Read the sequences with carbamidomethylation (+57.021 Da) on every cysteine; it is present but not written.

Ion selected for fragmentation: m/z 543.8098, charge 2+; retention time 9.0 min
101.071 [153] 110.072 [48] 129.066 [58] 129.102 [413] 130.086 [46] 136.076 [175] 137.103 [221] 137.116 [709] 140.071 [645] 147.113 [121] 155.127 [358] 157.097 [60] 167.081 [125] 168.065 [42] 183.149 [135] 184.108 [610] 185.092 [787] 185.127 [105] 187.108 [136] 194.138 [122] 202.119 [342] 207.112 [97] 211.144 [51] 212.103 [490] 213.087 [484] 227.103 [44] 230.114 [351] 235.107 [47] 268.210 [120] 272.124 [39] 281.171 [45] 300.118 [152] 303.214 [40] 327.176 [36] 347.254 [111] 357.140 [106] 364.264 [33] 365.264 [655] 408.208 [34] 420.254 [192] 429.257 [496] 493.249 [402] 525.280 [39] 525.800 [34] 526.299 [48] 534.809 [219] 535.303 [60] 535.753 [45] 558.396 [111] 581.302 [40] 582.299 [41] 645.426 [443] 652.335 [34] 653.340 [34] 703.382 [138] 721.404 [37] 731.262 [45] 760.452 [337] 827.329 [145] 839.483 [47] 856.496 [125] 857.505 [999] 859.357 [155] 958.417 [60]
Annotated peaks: {"a1+": 101.071, "y1-H2O+": 137.116, "y1+": 155.127, "internal PL-CO": 183.149, "internal GK(+8)": 194.138, "a2+": 202.119, "internal PL": 211.144, "b2-H2O+": 212.103, "b2-NH3+": 213.087, "b2+": 230.114, "y2+": 268.210, "internal SGK(+8)": 281.171, "internal PDS": 300.118, "y3-H2O+": 347.254, "internal PDSG": 357.140, "y3+": 365.264, "y8-H2O++": 420.254, "y8++": 429.257, "internal PDSGK(+8)": 493.249, "precursor-H2O++": 534.809, "y5+": 558.396, "y6+": 645.426, "y7+": 760.452, "y8+": 857.505}
ID: QTPDSGK(+8)PLK(+8) (0.99)
Molecular formula: C34[13C]12H79N9[15N]4O16; Precursor mass error: -0.1 ppm; Intensity explained: 60%; Backbone bonds with an ion: 7 of 9; Taxon: Homo sapiens; Measured neutral mass: 1085.605 Da

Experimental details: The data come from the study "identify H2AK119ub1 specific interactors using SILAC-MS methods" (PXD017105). The sample material stems from Homo sapiens. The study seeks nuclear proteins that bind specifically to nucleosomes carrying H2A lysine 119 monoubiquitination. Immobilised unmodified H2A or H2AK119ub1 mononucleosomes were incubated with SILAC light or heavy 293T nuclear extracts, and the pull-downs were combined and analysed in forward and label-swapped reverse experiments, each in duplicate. Recorded for this sample: strain: HEK293T; material: nuclear extract pull-down; extract: mononucleosome pull-down, in-gel digest; bait: H2AK119ub1 mononucleosome and unmodified H2A mononucleosome mixed. Proteins were cut into peptides with trypsin. How were the spectra acquired? On Q Exactive, using HCD.